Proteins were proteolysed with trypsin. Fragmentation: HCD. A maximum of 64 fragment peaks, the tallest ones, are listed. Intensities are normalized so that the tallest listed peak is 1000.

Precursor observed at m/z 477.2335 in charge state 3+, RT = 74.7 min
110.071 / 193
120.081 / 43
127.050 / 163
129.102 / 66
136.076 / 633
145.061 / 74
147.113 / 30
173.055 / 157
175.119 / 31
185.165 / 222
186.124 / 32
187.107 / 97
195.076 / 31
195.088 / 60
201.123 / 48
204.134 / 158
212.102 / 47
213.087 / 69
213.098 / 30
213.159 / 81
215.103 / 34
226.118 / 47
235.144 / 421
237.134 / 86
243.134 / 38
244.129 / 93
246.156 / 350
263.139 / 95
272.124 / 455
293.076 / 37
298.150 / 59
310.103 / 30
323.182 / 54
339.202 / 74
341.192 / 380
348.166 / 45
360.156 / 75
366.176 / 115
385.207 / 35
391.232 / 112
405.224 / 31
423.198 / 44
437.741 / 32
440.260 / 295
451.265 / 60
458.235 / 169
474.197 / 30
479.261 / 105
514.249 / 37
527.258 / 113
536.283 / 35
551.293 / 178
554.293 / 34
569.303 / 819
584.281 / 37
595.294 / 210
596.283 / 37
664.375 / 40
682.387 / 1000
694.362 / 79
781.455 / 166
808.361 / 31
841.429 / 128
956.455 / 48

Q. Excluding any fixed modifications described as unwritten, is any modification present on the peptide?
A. No, none.

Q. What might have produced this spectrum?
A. YVNPDFVHPDAR (confidence 99%)

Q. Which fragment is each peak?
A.
110.071	imm(H)
120.081	imm(F)
136.076	imm(Y)
175.119	y1
235.144	a2
246.156	y2
263.139	b2
298.150	y5++
360.156	b3-NH3
458.235	y4
474.197	int NPDF
527.258	y9++
584.281	y10++
595.294	y5
596.283	int PDFVH
694.362	y6
841.429	y7
956.455	y8

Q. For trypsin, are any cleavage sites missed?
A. None present.

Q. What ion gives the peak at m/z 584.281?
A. The signal at m/z 584.281 corresponds to y10++, namely the last 10 residues (NPDFVHPDAR), charge 2+.

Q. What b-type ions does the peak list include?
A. b2.

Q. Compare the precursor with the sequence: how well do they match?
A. Error 0.0 ppm vs. calculated m/z 477.2335.